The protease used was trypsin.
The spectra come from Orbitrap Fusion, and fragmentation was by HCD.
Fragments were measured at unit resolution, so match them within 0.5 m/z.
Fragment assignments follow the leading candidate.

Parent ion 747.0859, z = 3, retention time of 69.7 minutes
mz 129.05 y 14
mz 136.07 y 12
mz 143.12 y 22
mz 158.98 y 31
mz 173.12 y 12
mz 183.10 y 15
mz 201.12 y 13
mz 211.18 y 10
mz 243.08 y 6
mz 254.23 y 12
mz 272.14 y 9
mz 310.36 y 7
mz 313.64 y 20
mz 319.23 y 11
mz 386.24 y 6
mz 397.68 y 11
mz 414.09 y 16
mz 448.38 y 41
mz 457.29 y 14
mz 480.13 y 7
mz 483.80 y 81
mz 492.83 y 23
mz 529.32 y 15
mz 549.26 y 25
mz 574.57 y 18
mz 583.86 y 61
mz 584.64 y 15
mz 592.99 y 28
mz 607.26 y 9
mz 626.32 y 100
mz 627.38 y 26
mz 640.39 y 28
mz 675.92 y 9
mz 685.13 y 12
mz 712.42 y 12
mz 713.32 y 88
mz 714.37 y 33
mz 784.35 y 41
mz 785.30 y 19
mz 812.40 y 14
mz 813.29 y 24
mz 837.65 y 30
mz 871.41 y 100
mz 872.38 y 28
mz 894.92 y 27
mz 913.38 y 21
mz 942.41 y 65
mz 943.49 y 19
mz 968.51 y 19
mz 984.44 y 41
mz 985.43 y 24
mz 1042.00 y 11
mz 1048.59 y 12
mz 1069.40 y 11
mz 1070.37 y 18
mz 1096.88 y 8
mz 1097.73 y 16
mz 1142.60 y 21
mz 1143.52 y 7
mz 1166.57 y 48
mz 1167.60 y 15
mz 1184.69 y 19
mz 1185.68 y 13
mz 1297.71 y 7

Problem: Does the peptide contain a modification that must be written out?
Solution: No modification to report.

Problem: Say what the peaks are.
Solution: a1 = 129.05, y6^2 = 313.64, y3 = 319.23, a4 = 386.24, b4 = 414.09, b9^2 = 457.29, b10^2 = 492.83, y5 = 529.32, b11^2 = 549.26, b12-H2O^2 = 583.86, b12^2 = 592.99, y6 = 626.32, y6+i = 627.38, b13-H2O^2 = 640.39, b14-H2O^2 = 675.92, b14^2 = 685.13, y7 = 713.32, y8 = 784.35, y8+i = 785.30, b8 = 812.40, y9 = 871.41, y9+i = 872.38, b9 or y19^2 = 913.38, y10 = 942.41, y10+i = 943.49, b10 = 984.44, b10+i = 985.43, y22^2 = 1042.00, y12 = 1142.60, y12+i = 1143.52, b12-H2O = 1166.57, b12-H2O+i = 1167.60, b12 = 1184.69, b12+i = 1185.68, b13 = 1297.71

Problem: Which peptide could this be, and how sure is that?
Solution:
1) RGSIPTSLTALSLASASPPLSGR [0.99]

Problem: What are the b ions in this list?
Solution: b4, b8, b9, b10, b11, b12, b13 and b14.

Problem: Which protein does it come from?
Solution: Liprin-alpha 4 (Ppfia4, B8QI36), residues 625 to 647.

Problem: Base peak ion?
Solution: The m/z 871.41 peak is y9, meaning the last 9 residues (SASPPLSGR), charge 1+.